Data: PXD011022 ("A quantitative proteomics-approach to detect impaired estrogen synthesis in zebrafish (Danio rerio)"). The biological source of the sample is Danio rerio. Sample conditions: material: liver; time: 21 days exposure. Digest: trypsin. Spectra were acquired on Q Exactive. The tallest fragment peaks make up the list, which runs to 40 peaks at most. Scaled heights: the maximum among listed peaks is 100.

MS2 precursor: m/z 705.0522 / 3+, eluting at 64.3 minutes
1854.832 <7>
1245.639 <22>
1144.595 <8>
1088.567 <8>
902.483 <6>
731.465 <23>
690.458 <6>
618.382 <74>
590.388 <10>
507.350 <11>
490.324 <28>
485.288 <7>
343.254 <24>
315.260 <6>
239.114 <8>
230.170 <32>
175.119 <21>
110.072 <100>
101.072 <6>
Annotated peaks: 101.072 [imm(Q)], 110.072 [imm(H)], 175.119 [y1+], 230.170 [intact tag], 239.114 [int(HT)], 315.260 [a1+], 343.254 [b1+], 485.288 [b6++], 490.324 [b2+], 590.388 [a3+], 618.382 [b3+], 731.465 [b4+], 902.483 [y7+], 1144.595 [y10+], 1245.639 [y11+]
Candidate peptides:
#1 [TMT6plex]-LFQLHTGGQNQLMQLR: confident
Elemental formula: C90[13C]4H154N27[15N]O25S
Monoisotopic mass: 2112.1465 Da
Explained intensity: 92%
Bonds covered: 8 of 15
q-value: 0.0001
Protein match: malate synthase (ugl, A0A0R4IAX5)
Protein positions: 377-392
Taxon: Danio rerio
Neutral mass: 2112.135 Da